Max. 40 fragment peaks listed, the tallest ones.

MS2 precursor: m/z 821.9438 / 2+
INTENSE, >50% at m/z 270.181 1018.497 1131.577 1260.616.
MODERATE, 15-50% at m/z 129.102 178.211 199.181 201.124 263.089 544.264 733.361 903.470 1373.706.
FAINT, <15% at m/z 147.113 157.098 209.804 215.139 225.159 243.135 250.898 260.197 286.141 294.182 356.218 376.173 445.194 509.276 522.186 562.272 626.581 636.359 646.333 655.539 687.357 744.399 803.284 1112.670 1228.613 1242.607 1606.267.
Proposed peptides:
1) GVLLEIDGLSHSQFK, 99%
Formula: C74H119N19O23
Monoisotopic mass: 1641.8726 Da
Backbone bonds with an ion: 11 of 14
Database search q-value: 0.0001
Source protein: Ras GTPase-activating-like protein IQGAP1 (LOC113496366, A0A7E5VSN3)
Organism: Trichoplusia ni
Measured neutral mass: 1641.873 Da
Order not fixed by the main ion series: G1-V2, G8-L9, S12-Q13
Fragment ions:
- 147.113: y1
- 294.182: y2
- 509.276: y4
- 646.333: y5
- 733.361: y6
- 903.470: y8
- 1018.497: y9
- 1131.577: y10
- 1260.616: y11
- 1373.706: y12
- 687.357: y12++
- 157.098: b2
- 270.181: b3
- 1242.607: y11-H2O
- 129.102: a2
- 201.124: int. LS
- 215.139: int. LE-CO
- 243.135: int. LE
- 286.141: int. IDG
- 356.218: int. LLE

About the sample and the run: The study's record names Spodoptera frugiperda and Trichoplusia ni. Recorded for this sample: strain: High Five; material: cells; extract: tryptic peptides, high pH reversed-phase prefractionated; method: MaxQuant Andromeda peak list, HCD FTMS. Peptides were produced with trypsin as the protease. Fragment peaks have been charge-reduced to 1+ wherever their charge could be determined.